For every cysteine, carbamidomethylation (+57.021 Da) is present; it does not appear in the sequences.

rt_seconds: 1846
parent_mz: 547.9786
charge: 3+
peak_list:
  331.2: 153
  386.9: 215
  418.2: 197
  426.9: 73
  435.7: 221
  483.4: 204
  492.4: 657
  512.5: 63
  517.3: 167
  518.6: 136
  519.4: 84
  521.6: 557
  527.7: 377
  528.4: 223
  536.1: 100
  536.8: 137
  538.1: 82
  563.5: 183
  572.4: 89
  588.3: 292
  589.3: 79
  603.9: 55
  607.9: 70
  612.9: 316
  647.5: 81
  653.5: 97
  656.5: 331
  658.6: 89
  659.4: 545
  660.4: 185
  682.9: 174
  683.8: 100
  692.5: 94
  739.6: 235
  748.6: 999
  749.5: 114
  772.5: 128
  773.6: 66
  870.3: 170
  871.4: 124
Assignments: 331.2 [y3+], 418.2 [y4+], 517.3 [y5+], 588.3 [y6+], 659.4 [y7+], 772.5 [y8+], 386.9 [y8++], 536.8 [y12++], 572.4 [y13++], 607.9 [y14++], 658.6 [y15++], 870.3 [b10+], 435.7 [b10++], 492.4 [b11++], 527.7 [b12++], 612.9 [b14++], 656.5 [b15++], 748.6 [b17++], 426.9 [b10-H2O++], 483.4 [b11-H2O++], 603.9 [b14-H2O++], 647.5 [b15-H2O++], 682.9 [b16-H2O++], 739.6 [b17-H2O++], 563.5 [b13++ or y13-H2O++], 589.3 [y6+ 13C], 660.4 [y7+ 13C], 773.6 [y8+ 13C]
Matches:
1) QVVTAAGDGAIAAVSAIK [0.99]
Modified residues: none
Elemental formula: C71H124N20O24
Calculated monoisotopic mass: 1640.9097 Da
Matched intensity: 79%
Backbone bonds with an ion: 11 of 17
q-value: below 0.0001
Precursor neutral mass: 1640.914 Da
Order not fixed by the main ion series: Q1-V3, G7-A10, A16-I17

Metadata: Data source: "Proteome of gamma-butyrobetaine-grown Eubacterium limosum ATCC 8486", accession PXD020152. Sample from Eubacterium limosum. Protease for the digest: trypsin. MS used: Orbitrap Fusion. MS2 resolution: low (0.5 m/z tolerance).